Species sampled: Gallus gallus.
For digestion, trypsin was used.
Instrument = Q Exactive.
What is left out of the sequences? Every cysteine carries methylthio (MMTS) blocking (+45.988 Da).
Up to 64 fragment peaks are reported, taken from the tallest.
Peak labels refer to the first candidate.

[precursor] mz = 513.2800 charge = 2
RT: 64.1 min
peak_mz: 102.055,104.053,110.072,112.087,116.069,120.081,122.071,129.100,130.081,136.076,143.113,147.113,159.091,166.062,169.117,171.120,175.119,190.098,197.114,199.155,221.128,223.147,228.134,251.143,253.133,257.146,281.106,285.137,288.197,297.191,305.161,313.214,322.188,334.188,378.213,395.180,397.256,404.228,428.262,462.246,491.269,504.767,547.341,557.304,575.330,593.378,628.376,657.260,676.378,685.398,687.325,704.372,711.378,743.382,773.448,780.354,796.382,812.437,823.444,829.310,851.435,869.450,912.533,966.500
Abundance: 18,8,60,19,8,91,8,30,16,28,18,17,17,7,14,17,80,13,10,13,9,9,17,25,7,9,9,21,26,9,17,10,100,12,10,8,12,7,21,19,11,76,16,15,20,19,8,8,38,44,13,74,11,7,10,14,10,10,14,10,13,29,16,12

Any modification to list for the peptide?
No modification to report.

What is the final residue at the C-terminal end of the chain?
Arginine [R].

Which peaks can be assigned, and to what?
- y1, 175.119
- y2, 322.188
- y5, 711.378
- y6, 812.437
- y7, 869.450
- b4, 462.246
- b5, 575.330
- b6, 704.372
- b7, 851.435
- y2-NH3, 305.161
- a6, 676.378
- a7, 823.444
- precursor-NH3²⁺, 504.767
- immonium E, 102.055
- immonium R-NH3, 112.087
- immonium F, 120.081

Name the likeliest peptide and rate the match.
RGTFIEFR
Conf.: almost certain

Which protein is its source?
Phosphomannomutase (PMM2, A0A8V0Z0B1), residues 149 to 156; number of other genes with the same peptide: 2.

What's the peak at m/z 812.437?
Peak m/z 812.437 -> y6: the last 6 residues (TFIEFR), charge 1+.

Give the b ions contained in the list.
b4, b5, b6 and b7.